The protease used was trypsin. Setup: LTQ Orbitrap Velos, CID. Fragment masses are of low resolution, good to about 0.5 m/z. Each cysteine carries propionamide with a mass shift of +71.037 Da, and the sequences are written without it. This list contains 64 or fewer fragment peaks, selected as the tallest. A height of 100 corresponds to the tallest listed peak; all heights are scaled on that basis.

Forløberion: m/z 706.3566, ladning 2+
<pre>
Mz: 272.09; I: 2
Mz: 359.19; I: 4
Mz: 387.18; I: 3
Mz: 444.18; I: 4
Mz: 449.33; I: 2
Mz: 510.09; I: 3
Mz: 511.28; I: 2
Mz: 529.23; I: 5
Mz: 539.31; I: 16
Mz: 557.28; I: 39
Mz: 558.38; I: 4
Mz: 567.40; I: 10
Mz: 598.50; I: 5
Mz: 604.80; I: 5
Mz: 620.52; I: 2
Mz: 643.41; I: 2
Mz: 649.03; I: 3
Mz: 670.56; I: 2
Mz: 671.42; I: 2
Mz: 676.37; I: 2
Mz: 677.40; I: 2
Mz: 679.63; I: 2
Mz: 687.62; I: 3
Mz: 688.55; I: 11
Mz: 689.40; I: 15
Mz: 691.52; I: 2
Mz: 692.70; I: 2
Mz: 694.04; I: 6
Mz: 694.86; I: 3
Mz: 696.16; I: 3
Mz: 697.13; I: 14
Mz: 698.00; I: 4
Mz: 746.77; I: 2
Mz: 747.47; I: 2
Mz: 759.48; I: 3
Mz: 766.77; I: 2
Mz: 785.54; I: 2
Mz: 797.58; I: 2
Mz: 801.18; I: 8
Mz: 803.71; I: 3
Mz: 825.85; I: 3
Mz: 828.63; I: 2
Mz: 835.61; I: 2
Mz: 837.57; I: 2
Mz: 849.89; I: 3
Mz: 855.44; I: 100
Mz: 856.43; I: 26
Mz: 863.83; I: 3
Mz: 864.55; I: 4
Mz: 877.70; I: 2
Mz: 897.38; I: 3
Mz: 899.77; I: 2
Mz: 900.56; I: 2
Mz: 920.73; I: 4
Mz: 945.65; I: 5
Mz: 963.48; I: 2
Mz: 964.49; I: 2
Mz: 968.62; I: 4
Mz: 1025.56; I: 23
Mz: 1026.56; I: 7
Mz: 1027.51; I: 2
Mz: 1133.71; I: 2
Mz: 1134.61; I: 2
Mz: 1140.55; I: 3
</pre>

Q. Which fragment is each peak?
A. y7 = 855.44; b6 = 557.28; y7 isotope = 856.43; y9 = 1025.56; b6-18 = 539.31; precursor-18^2 = 697.13; y9 isotope = 1026.56; b6 isotope = 558.38; b5 = 444.18; y8 = 968.62; a4 = 359.19; b4 = 387.18; b11 = 1140.55; b10 = 1027.51

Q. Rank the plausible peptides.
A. DTGIGIPEEDLPR (prob. 99%)

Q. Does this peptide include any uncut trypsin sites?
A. Zero missed sites.

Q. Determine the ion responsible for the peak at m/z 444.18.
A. The signal at m/z 444.18 is annotated b5: the first 5 residues (DTGIG), charge 1+.

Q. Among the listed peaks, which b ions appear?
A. b4, b5, b6, b10 and b11.

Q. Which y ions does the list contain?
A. y7, y8 and y9.